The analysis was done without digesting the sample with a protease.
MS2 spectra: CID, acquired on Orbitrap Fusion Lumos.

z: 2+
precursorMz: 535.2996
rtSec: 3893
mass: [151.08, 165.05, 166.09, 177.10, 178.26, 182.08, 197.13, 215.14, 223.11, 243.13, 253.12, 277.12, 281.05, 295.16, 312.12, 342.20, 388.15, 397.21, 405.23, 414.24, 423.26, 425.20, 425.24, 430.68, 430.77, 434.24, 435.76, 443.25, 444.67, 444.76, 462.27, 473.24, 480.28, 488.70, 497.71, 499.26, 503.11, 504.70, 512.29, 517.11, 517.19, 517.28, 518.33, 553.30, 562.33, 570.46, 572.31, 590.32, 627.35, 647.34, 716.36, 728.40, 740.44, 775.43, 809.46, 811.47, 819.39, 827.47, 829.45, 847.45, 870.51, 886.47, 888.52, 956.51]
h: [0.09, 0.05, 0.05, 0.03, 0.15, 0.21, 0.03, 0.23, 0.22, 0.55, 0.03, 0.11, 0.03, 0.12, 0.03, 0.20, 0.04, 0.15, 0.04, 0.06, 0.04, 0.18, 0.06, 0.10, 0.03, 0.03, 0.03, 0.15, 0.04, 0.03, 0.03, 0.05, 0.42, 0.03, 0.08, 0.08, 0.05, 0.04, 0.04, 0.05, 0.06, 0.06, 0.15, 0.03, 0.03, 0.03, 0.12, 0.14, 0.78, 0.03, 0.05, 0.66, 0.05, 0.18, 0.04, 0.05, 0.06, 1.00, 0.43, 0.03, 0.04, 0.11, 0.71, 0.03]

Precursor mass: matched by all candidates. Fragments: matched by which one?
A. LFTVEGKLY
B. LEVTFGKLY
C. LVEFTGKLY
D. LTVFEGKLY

LEVTFGKLY, candidate B. Matched fragment ions of the b and y series: 10 for A, 17 for B, 12 for C and 11 for D.

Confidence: near certain
Assigned peaks: 827.47 is y7; 627.35 is y5; 888.52 is b8; 728.40 is y6; 243.13 is b2; 480.28 is y4; 215.14 is a2; 182.08 is y1; 342.20 is b3; 775.43 is b7; 443.25 is b4; 590.32 is b5; 295.16 is y2; 572.31 is b5-H2O; 425.24 is b4-H2O; 414.24 is y7^2; 423.26 is y3; 809.46 is y7-H2O; 405.23 is y7-H2O^2; 870.51 is b8-H2O; 444.76 is b8^2; 435.76 is b8-H2O^2; 462.27 is y4-H2O; 562.33 is a5; 434.24 is internal-TFGK; 956.51 is y8; 647.34 is b6